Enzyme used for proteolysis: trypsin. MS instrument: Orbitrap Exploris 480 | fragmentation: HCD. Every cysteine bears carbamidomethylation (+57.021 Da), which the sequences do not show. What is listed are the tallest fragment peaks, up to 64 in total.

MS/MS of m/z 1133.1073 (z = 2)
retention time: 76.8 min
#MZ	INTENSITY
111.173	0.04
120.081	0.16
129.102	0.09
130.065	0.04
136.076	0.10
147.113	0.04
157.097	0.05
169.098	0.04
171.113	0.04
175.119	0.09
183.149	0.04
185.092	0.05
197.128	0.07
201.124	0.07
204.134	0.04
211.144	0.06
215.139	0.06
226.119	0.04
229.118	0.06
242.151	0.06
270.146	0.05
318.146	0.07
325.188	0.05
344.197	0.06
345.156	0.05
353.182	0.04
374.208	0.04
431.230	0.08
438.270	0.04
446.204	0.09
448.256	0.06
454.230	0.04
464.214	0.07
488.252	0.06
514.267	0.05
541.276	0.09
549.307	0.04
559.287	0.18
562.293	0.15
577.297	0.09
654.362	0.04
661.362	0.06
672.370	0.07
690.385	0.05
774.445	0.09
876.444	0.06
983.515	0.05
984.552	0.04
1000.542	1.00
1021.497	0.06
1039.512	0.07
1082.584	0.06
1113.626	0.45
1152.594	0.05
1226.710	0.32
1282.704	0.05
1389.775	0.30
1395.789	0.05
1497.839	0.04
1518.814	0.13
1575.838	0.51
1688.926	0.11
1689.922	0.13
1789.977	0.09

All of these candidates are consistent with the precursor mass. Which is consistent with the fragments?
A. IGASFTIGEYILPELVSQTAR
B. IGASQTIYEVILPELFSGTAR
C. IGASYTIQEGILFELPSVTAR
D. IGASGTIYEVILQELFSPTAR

It is A, IGASFTIGEYILPELVSQTAR.

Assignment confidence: 99%
Fragment assignments: {"1000.542": "y9", "1575.838": "y14", "1113.626": "y10", "1226.710": "y11", "1389.775": "y12", "559.287": "b6-H2O", "120.081": "immonium F", "562.293": "y5", "1689.922": "y15 M+1", "1518.814": "y13", "1688.926": "y15", "136.076": "immonium Y", "175.119": "y1", "1789.977": "y16", "577.297": "b6", "774.445": "y7", "1039.512": "b10", "672.370": "b7-H2O", "197.128": "int(TI-H2O)", "661.362": "y6", "242.151": "b3", "215.139": "int(TI)", "1021.497": "b10-H2O", "211.144": "int(LP)", "876.444": "b9", "983.515": "y9-NH3", "1152.594": "b11", "690.385": "b7", "171.113": "b2", "183.149": "int(LP-CO)", "549.307": "a6"}